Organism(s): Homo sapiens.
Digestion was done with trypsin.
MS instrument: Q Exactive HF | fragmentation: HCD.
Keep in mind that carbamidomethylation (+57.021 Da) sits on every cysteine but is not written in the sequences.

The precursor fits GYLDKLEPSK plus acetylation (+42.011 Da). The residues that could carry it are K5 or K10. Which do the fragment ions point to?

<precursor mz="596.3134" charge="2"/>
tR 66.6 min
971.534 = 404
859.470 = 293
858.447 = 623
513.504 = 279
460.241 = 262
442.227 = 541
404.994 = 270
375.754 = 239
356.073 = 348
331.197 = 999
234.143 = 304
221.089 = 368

Site assignment: K5 (GYLDK(ac)LEPSK). Evidence: y2 at 234.143, y3 at 331.197 and y4 at 460.241. Fits K5. Does not fit K10.

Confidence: probable, 90%
Fragment ions: {"y2": 234.143, "y3": 331.197, "y4": 460.241, "y7": 858.447, "y8": 971.534, "b2": 221.089, "y4-H2O": 442.227}